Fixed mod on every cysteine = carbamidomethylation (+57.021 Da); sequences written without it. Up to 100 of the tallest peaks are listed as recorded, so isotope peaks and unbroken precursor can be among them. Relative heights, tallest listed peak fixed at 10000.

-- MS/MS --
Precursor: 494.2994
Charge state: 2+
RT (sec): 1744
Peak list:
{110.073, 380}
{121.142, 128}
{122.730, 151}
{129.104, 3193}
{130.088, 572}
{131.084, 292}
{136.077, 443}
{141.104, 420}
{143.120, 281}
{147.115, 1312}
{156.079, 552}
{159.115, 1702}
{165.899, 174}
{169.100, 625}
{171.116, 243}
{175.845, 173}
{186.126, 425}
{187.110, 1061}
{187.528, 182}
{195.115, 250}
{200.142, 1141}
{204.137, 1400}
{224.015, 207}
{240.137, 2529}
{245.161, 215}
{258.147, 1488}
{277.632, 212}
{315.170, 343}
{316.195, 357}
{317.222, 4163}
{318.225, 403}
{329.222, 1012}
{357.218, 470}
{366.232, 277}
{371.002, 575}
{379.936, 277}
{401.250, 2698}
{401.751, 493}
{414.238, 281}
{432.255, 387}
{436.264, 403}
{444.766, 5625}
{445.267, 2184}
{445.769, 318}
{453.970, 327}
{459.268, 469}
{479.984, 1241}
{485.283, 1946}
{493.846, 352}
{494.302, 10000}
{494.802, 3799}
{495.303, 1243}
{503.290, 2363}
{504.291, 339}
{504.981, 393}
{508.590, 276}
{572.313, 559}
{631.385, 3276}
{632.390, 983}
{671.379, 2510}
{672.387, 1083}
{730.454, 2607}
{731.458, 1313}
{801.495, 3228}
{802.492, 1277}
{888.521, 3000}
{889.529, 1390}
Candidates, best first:
- VSAVKADLGK	99%
Elemental formula: C43H78N12O14 | Precursor error: +8.3 ppm | Share of listed intensity explained: 89% | Bond coverage: 9 of 9
Identified fragments:
ion	m/z
y(1)	147.115
y(2)	204.137
y(3)	317.222
y(4)	432.255
y(5)	503.290
y(6)	631.385
y(6)(2+)	316.195
y(7)	730.454
y(8)	801.495
y(8)(2+)	401.250
y(9)	888.521
y(9)(2+)	444.766
b(2)	187.110
b(3)	258.147
b(4)	357.218
b(7)	671.379
y(1)-18	129.104
y(1)-17	130.088
y(2)-18	186.126
y(4)-18	414.238
y(5)-18	485.283
b(2)-18	169.100
b(3)-18	240.137
a(2)	159.115
a(4)	329.222
parent(2+)	494.302
int. AV-28	143.120
int. AV	171.116
int. KA	200.142
int. KAD	315.170
y(3)+i	318.225
y(8)(2+)+i	401.751
y(9)(2+)+i	445.267
y(9)(2+)+2i	445.769
parent(2+)+i	494.802
parent(2+)+2i	495.303
y(5)+i	504.291
y(6)+i	632.390
b(7)+i	672.387
y(7)+i	731.458
y(8)+i	802.492
y(9)+i	889.529

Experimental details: The material is from Homo sapiens. The protein sample was treated with trypsin for digestion. How were the ions fragmented? By HCD.